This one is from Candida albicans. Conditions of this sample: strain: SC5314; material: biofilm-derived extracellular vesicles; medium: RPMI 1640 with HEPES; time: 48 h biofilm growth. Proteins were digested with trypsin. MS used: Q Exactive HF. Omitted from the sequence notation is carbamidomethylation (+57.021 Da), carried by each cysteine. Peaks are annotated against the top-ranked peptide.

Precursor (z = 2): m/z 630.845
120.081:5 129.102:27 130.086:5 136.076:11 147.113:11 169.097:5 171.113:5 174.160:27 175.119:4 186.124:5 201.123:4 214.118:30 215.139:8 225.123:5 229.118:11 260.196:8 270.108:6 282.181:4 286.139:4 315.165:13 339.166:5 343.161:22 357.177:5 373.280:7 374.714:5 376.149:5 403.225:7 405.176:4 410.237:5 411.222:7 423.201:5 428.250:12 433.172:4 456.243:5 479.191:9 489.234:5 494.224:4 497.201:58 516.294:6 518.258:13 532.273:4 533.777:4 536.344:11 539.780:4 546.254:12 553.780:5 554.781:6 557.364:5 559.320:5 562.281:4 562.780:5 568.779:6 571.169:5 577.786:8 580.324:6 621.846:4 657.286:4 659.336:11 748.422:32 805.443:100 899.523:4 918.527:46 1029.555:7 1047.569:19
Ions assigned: {"147.113": "y(1) +K", "260.196": "y(2) +L", "373.280": "y(3) +I", "536.344": "y(4) +Y", "748.422": "y(6) +PD", "374.714": "y(6)^2+", "805.443": "y(7) +G", "403.225": "y(7)^2+", "918.527": "y(8) +L", "1047.569": "y(9) +E", "214.118": "b(3) +GGV", "343.161": "b(4) +E", "456.243": "b(5) +L", "129.102": "y(1)-18", "130.086": "y(1)-17", "1029.555": "y(9)-18", "186.124": "a(3)", "315.165": "a(4)", "428.250": "a(5)", "171.113": "internal-LG", "201.123": "internal-VE-28", "229.118": "internal-VE", "270.108": "internal-GPD", "286.139": "internal-GVE", "376.149": "internal-PDY", "433.172": "internal-GPDY", "489.234": "internal-PDYI", "136.076": "imm(Y)"}
Sequence: GGVELGPDYILK
P(correct): 99%
Mods: none
Matched intensity: 60%
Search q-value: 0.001
Source protein: Arginase (CAR1, A0A1D8PP00)
Location: 28-39
Protein's organism: Candida albicans
Observed mass: 1259.675 Da
Order not fixed by the main ion series: G1-V3, P7-D8